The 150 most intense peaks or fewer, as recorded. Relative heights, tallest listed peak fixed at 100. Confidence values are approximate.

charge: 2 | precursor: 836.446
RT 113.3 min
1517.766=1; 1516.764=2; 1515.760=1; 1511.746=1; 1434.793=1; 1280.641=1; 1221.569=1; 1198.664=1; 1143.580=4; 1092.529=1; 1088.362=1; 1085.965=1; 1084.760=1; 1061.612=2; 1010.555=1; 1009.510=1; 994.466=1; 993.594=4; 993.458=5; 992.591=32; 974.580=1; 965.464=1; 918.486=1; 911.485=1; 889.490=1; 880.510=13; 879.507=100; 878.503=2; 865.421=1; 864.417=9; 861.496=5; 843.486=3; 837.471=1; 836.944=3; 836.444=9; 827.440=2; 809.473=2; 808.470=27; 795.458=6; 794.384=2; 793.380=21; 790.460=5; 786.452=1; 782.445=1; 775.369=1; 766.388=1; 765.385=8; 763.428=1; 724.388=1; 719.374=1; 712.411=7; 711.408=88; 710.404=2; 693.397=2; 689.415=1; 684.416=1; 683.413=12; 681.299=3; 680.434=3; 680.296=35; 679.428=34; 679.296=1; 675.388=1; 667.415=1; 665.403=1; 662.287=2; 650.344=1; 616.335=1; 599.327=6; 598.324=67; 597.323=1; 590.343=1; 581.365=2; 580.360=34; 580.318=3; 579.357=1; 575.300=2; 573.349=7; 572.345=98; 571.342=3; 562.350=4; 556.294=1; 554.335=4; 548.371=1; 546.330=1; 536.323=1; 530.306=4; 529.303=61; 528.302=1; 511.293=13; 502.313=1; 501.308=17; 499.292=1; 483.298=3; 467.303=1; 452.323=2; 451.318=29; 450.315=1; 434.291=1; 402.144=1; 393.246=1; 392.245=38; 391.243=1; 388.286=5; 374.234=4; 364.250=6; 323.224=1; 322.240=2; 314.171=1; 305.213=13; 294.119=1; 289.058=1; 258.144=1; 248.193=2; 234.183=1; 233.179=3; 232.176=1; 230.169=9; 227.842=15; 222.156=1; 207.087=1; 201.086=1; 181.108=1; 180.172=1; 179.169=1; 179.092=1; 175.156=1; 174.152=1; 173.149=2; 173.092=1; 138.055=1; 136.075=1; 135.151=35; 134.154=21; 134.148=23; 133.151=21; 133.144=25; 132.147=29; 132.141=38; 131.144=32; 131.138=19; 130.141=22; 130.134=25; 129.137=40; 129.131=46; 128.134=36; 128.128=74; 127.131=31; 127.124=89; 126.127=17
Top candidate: (+304.21)-SHC(+47.98)IAEVEK(+304.21)
Reliability: fairly high
Runners-up: nothing close
Modifications: a TMTpro tag on the N-terminus, trioxidation on C3 and a TMTpro tag on K9; Calculated mass: 1670.8795 Da; Matched intensity: 74%; Backbone bonds with an ion: 8 of 8; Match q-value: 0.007; Species: Bos taurus; Neutral mass: 1670.877 Da
Interpreted peaks: 879.507 [y5], 127.124 [reporter ion], 128.128 [reporter ion], 529.303 [b2], 129.131 [reporter ion], 129.137 [reporter ion], 132.141 [reporter ion], 392.245 [b1], 128.134 [reporter ion], 135.151 [reporter ion], 680.296 [b3], 679.428 [y3], 580.360 [y2], 131.144 [reporter ion], 992.591 [y6], 127.131 [reporter ion], 132.147 [reporter ion], 451.318 [y1], 808.470 [y4], 130.134 [reporter ion], 133.144 [reporter ion], 134.148 [reporter ion], 130.141 [reporter ion], 134.154 [reporter ion], 133.151 [reporter ion], 793.380 [b4], 131.138 [reporter ion], 501.308 [a2], 126.127 [reporter ion], 305.213 [tag ion], 880.510 [y5 iso1], 511.293 [b2-H2O], 836.444 [parent^2], 864.417 [b5], 765.385 [a4], 364.250 [a1], 993.458 [b6], 790.460 [y4-H2O], 861.496 [y5-H2O], 1143.580 [y7], 562.350 [y2-H2O], 993.594 [y6 iso1], 530.306 [b2 iso1], 680.434 [y3 iso1], 681.299 [b3 iso1], 836.944 [parent^2 iso1], 581.365 [y2 iso1], 809.473 [y4 iso1], 794.384 [b4 iso1], 452.323 [y1 iso1], 662.287 [b3-H2O], 827.440 [parent-H2O^2], 974.580 [y6-H2O], 1092.529 [b7], 1221.569 [b8], 1280.641 [y8], 201.086 [int. AE], 965.464 [a6], 766.388 [a4 iso1], 865.421 [b5 iso1], 775.369 [b4-H2O], 289.058 [int. HC(+47.98)], 393.246 [b1 iso1], 502.313 [a2 iso1], 994.466 [b6 iso1], 402.144 [int. HC(+47.98)I], 434.291 [y1-NH3], 314.171 [int. IAE], 173.092 [int. AE-CO]

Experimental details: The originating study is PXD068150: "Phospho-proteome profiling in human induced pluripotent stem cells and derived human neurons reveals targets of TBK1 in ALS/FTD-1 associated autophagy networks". The sample was prepared from Homo sapiens. The sample: method: TMTpro 18-plex, Orbitrap HCD MS2. The proteins had been digested by trypsin. Fragmentation method: HCD.